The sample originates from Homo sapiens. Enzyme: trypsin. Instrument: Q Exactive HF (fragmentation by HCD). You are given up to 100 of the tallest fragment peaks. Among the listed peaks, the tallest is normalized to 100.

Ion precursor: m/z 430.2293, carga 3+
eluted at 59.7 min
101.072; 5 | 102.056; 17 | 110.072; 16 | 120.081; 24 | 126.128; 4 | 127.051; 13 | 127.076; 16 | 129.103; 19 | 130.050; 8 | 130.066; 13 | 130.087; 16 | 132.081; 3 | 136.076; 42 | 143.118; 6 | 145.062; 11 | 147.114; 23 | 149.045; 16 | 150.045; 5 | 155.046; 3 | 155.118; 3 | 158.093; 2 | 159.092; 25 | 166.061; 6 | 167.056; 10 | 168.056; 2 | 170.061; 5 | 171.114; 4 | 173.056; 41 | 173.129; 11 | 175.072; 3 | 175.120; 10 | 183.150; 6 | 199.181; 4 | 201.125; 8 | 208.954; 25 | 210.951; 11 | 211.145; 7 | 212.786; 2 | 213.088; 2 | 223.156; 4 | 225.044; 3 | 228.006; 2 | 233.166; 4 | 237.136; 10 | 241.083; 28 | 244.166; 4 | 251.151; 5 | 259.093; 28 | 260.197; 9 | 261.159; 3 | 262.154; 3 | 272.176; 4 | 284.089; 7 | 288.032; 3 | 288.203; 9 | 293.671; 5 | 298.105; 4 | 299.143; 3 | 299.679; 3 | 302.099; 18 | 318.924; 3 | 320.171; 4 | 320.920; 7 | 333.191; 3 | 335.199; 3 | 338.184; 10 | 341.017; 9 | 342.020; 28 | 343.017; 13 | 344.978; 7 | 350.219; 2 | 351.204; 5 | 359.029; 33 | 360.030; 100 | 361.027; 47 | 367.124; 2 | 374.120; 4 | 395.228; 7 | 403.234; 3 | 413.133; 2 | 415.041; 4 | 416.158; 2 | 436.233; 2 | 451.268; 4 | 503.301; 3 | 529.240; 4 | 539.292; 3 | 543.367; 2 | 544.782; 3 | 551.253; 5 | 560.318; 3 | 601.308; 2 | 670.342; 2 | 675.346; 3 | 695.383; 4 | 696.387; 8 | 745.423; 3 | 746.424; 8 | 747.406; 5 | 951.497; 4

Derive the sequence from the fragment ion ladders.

The precursor is at m/z 430.2293, its charge is 3+, and its neutral mass is 1287.666 Da.

y ions read from the C-terminal end; the starting point is water plus a proton (19.018):
y1 147.114: +128.096 = K
y2 260.197: +113.083 = L/I
y4 560.318: +300.121 = maybe H + Y, or N + W; order not shown
y5 675.346: +115.028 = D
y7 951.497: +276.151 = maybe L/I + Y; order not shown
The gap from the last y ion to the whole peptide (MH+) is 337.18, which corresponds to unidentified residues

We read the b series from the N-terminus, starting from a proton (1.007):
b2 201.125: +200.118 = maybe L/I + S, or T + V; order not shown
b3 338.184: +137.059 = H
b4 451.268: +113.084 = L/I

Joining the ladders at b 451.268 and y 675.346: 163.07 = Y

Reading, N- to C-terminus: {200.118}HLYD{300.121}LK (unresolved stretches are given as masses). Mass does not tell L from I, so L stands for either.

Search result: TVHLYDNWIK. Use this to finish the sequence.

TV weighs 200.116, for the gap of 200.118.
NW weighs 300.122, for the gap of 300.121.
Total: 1287.661 Da calculated, 1287.666 Da from the precursor.

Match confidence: 99%
Explained peaks: y1 (147.114) | y2 (260.197) | y4 (560.318) | y5 (675.346) | y7 (951.497) | y8(2+) (544.782) | b2 (201.125) | b3 (338.184) | b4 (451.268) | y1-H2O (129.103) | y1-NH3 (130.087) | b3-H2O (320.171) | a2 (173.129) | H immonium (110.072) | Y immonium (136.076) | W immonium (159.092)